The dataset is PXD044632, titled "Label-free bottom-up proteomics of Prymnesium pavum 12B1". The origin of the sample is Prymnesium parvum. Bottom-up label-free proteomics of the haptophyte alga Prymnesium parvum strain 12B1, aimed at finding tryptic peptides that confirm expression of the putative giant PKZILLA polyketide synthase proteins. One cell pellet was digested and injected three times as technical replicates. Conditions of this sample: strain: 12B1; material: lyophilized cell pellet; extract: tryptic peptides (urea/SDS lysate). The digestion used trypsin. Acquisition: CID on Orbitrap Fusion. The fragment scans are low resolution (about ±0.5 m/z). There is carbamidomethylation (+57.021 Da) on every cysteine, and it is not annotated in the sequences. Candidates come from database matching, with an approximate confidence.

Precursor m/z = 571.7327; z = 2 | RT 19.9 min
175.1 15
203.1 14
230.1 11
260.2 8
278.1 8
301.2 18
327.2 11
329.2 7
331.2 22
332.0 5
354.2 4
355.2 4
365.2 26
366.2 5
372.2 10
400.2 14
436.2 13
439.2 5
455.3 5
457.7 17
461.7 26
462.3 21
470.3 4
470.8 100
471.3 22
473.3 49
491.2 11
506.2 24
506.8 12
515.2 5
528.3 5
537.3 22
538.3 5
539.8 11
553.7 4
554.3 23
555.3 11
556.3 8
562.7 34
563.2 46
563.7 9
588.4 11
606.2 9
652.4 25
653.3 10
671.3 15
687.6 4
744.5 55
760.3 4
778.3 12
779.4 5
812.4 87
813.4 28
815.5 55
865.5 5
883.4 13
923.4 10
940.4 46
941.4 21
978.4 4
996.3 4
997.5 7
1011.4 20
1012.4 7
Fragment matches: 278.1 is y2 +MK, 365.2 is y3 +S, 436.2 is y4 +A, 537.3 is y5 +T, 652.4 is y6 +D, 812.4 is y7 +C, 940.4 is y8 +Q, 470.8 is y8 2+, 1011.4 is y9 +A, 506.2 is y9 2+, 203.1 is b2 +MA, 331.2 is b3 +Q, 491.2 is b4 +C, 606.2 is b5 +D, 778.3 is b7 +TA, 865.5 is b8 +S, 996.3 is b9 +M, 923.4 is y8-NH3, 760.3 is b7-H2O, 978.4 is b9-H2O, 175.1 is a2, 563.2 is precursor-H2O 2+, 366.2 is y3 13C, 538.3 is y5 13C, 653.3 is y6 13C, 779.4 is b7 13C, 813.4 is y7 13C, 941.4 is y8 13C, 1012.4 is y9 13C
Peptide call: MAQCDTASMK (confident, 99%)
PTMs: only the fixed ones; Calculated monoisotopic mass: 1141.4566 Da; Precursor mass error: -5.0 ppm; Intensity explained: 54%; Neutral mass: 1141.451 Da